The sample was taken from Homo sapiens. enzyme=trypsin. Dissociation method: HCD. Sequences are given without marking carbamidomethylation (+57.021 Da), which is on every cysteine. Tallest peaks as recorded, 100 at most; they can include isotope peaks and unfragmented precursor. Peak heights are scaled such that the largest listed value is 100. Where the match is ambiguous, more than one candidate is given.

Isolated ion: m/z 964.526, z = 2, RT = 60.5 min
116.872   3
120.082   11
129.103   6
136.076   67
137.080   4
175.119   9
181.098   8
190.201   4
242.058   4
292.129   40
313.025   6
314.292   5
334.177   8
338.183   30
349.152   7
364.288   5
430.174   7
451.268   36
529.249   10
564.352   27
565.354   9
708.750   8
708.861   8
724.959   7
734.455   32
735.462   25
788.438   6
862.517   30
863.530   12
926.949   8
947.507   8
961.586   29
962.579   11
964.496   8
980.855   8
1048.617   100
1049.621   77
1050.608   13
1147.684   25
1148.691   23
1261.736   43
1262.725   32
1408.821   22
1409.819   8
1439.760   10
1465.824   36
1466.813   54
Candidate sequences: {"GLYQGFNVSVQGIIIYR picked at isotope +1": "high"}
Modifications: none
Formula: C90H139N23O24
Neutral mass: 1927.037 Da (M+1 peak)
Ion assignments: 1048.62 is y9; 1049.62 is y9+i; 136.08 is imm(Y); 1261.74 is y11; 292.13 is int(YQ); 451.27 is y3; 1465.82 is y13; 734.46 is y6; 338.18 is y2; 862.52 is y7; 961.59 is y8; 564.35 is y4; 1147.68 is y10; 735.46 is y6+i; 1148.69 is y10+i; 120.08 is imm(F); 565.35 is y4+i; 175.12 is y1; 334.18 is b3; 349.15 is int(YQG); 788.44 is y14-H2O^2; 137.08 is imm(Y)+i